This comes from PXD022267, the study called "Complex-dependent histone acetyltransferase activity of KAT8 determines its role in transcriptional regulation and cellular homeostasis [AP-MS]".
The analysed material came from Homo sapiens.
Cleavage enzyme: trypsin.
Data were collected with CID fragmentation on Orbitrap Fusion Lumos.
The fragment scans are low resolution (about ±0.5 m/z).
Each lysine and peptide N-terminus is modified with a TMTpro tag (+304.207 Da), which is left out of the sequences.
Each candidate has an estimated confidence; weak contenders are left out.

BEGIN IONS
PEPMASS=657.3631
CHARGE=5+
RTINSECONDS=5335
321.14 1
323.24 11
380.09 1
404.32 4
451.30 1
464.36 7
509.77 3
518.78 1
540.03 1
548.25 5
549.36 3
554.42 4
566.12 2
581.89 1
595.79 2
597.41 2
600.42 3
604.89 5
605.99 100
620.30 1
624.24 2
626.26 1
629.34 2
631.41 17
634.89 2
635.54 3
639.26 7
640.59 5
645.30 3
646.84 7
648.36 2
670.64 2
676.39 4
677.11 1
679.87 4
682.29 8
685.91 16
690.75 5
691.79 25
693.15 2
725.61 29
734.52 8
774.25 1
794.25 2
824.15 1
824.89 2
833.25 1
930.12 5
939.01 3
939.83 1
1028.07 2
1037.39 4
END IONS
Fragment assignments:
ion	m/z
y2	548.25
y3	645.30
y3^2+	323.24
y6^2+	464.36
y9^2+	605.99
b16^2+	939.01
b10-H2O^2+	631.41
b12-H2O^2+	725.61
b16-H2O^2+	930.12
Shortlist:
1) YDIPATAATATSPTPNPVPSVPANPPK, toss-up, 60%
2) something else, toss-up, 40%
Measured neutral mass: 3281.779 Da